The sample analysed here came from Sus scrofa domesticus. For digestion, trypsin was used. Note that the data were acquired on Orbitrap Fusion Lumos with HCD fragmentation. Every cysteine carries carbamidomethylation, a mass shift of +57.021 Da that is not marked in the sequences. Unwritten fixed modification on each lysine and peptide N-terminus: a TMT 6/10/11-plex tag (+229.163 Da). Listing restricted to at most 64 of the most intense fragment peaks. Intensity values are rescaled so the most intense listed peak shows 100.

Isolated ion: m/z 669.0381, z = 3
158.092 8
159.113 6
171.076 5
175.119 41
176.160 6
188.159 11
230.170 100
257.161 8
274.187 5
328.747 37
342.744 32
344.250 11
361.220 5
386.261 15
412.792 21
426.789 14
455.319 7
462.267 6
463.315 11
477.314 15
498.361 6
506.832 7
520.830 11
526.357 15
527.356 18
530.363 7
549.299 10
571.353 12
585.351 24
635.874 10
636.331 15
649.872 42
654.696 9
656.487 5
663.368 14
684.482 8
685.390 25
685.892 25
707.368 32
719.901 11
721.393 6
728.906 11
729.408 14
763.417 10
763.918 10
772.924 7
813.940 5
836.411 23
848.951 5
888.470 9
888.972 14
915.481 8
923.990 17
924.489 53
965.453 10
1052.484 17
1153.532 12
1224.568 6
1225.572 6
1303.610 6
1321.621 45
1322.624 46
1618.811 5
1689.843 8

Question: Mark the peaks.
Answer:
ion	m/z
y1 +R	175.119
y2 +V	274.187
y3 +S	361.220
y4 +T	462.267
y5 +S	549.299
y6 +S	636.331
y7 +A	707.368
y8 +E	836.411
y9 +E	965.453
y10 +S	1052.484
y11 +T	1153.532
y12 +A	1224.568
y13 +P	1321.621
b2 +PK	684.482
b2(2+)	342.744
b4(2+) +PA	426.789
b5(2+) +T	477.314
b6(2+) +S	520.830
b7(2+) +E	585.351
b8(2+) +E	649.872
b9(2+) +A	685.390
b10(2+) +S	728.906
y1-NH3	158.092
y2-NH3	257.161
y13-H2O	1303.610
b10-H2O(2+)	719.901
b11-H2O(2+)	763.417
b12-H2O(2+)	813.940
a2	656.487
p-NH3(3+)	663.368
KP internal	455.319
KPA internal	526.357
tag ion	230.170
b9(2+) isotope	685.892
b10(2+) isotope	729.408
b11-H2O(2+) isotope	763.918
y12 isotope	1225.572
y13 isotope	1322.624

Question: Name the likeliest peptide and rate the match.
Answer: PKPATSEEASSTSVR
Confidence: confident

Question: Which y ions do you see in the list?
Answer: y1, y2, y3, y4, y5, y6, y7, y8, y9, y10, y11, y12 and y13.

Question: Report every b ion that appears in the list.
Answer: b2, b4, b5, b6, b7, b8, b9 and b10.

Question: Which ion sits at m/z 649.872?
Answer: The annotation at m/z 649.872 is b8(2+), which stands for the first 8 residues (PKPATSEE), charge 2+.

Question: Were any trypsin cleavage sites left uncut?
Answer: No.